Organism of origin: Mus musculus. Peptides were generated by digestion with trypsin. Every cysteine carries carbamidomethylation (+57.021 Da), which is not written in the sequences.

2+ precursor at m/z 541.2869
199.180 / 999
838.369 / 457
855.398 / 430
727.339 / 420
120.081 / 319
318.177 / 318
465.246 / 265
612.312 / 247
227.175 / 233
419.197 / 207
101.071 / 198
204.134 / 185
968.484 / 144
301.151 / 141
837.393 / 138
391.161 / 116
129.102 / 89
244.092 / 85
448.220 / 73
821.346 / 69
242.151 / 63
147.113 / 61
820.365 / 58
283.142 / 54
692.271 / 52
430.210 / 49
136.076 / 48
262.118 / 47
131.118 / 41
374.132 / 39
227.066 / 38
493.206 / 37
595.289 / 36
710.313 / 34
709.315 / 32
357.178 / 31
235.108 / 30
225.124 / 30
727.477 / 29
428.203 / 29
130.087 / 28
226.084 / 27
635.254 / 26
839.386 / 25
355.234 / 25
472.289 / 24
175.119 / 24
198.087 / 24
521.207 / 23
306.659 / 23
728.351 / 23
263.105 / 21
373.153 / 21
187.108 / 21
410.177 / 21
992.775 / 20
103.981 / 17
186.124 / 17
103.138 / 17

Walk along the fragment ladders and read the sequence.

Converting the precursor at m/z 541.2869 (2+) to neutral mass gives 1080.559 Da.

y-ion series, C-terminus onward, starting at 19.018 (water plus a proton):
y1 147.113: +128.095 = K
y2 204.134: +57.021 = G
y3 318.177: +114.043 = N
y4 465.246: +147.069 = F
y5 612.312: +147.066 = F
y6 727.339: +115.027 = D
y7 855.398: +128.059 = Q
y8 968.484: +113.086 = L/I
Last y ion to whole peptide (MH+): 113.08 = L/I

b ions read from the N-terminal end; the starting point is a proton (1.007):
b2 227.175: +226.168 = a mass that would fit L/I + L/I
b3 355.234: +128.059 = Q

For the matched peptide, LLQDFFNGK, the calculated mass is 1080.560 Da. Telling L from I takes more than these masses.

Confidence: high
Explained peaks: 147.113 = y1, 204.134 = y2, 318.177 = y3, 465.246 = y4, 612.312 = y5, 306.659 = y5++, 727.339 = y6, 855.398 = y7, 428.203 = y7++, 968.484 = y8, 227.175 = b2, 355.234 = b3, 129.102 = y1-H2O, 130.087 = y1-NH3, 186.124 = y2-H2O, 187.108 = y2-NH3, 301.151 = y3-NH3, 448.220 = y4-NH3, 595.289 = y5-NH3, 710.313 = y6-NH3, 837.393 = y7-H2O, 838.369 = y7-NH3, 419.197 = y7-H2O++, 199.180 = a2, 235.108 = DF-CO internal, 242.151 = LQ internal, 244.092 = QD internal, 262.118 = FN internal, 263.105 = DF internal, 357.178 = LQD internal, 391.161 = QDF internal, 101.071 = imm(Q), 120.081 = imm(F)